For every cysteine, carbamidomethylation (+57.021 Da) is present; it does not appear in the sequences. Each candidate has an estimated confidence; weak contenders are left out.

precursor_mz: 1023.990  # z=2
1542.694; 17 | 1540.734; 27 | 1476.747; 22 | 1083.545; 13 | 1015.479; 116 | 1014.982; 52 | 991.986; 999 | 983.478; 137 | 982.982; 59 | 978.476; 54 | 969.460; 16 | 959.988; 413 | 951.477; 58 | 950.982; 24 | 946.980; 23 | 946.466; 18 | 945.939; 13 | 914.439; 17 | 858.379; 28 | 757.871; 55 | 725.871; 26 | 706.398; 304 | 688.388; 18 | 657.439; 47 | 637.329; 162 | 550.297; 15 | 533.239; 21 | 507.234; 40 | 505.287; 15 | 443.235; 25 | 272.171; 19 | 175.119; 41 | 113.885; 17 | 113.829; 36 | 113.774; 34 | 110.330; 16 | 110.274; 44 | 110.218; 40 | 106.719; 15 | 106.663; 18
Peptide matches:
- M[Oxidation]KQEPVKPEEGRDM[Oxidation]ANR (0.90)
Chemical formula: C82H139N27O30S2; Theoretical neutral mass: 2045.9623 Da; Intensity explained: 46%; Bonds covered: 4 of 16; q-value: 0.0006; Protein's organism: Homo sapiens; Order not shown by the fragments: M1-E4, P5-E9, E10-D13, M14-N16
Peak assignments:
175.12	y(1) +R
507.23	y(4) +M[Oxidation]AN
757.87	y(13)^2
533.24	b(4)
1083.55	b(9)
1540.73	b(13)
443.24	y(4)-CH4SO
725.87	y(13)-CH4SO^2
1476.75	b(13)-CH4SO
991.99	p-CH4SO^2
1014.98	p-H2O^2
1015.48	p-NH3^2

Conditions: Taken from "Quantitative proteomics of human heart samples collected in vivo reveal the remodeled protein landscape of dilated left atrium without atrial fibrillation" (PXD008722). The sample under study is from Homo sapiens. Recorded for this sample: material: right atrium biopsy; clinical group: mitral valve regurgitation; fraction: 9. The protease here was trypsin. The spectra come from Q Exactive, and fragmentation was by HCD.